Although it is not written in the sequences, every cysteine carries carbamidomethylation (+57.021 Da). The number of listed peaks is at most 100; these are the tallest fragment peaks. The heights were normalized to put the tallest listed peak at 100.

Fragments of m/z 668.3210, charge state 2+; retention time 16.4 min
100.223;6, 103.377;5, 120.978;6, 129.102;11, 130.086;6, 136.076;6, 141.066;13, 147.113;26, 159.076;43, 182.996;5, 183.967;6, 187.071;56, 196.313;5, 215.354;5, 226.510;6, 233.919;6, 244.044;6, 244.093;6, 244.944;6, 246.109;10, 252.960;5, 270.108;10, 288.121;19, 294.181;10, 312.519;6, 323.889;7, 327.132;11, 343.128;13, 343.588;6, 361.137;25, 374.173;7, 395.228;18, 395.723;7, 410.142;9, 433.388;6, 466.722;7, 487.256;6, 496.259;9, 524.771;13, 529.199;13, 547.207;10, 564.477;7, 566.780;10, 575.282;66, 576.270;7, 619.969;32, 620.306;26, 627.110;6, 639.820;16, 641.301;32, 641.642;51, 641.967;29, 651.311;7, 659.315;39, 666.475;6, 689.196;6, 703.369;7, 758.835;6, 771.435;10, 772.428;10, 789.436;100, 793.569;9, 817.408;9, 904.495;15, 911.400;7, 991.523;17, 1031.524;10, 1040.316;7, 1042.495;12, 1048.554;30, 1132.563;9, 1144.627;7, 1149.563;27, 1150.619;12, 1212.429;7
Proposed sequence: GETGSDPQRNFK - almost certain
PTMs: none
Chemical formula: C55H86N18O21
Matched intensity: 51%
From protein: WD repeat- and FYVE domain-containing protein 4 (WDFY4, Q6ZS81)
Order not shown by the fragments: S5-D6, P7-N10
Marked peaks: 147.113 -> y1; 294.181 -> y2; 789.436 -> y6; 395.228 -> y6(2+); 496.259 -> y8(2+); 524.771 -> y9(2+); 1149.563 -> y10; 575.282 -> y10(2+); 639.820 -> y11(2+); 187.071 -> b2; 288.121 -> b3; 547.207 -> b6; 129.102 -> y1-H2O; 130.086 -> y1-NH3; 487.256 -> y8-H2O(2+); 566.780 -> y10-NH3(2+); 270.108 -> b3-H2O; 327.132 -> b4-H2O; 529.199 -> b6-H2O; 911.400 -> b9-NH3; 159.076 -> a2; 659.315 -> precursor-H2O(2+); 246.109 -> internal TGS; 361.137 -> internal TGSD

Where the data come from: Biological source: Homo sapiens. Enzymatic digestion was performed using trypsin. Peptide fragmentation: HCD.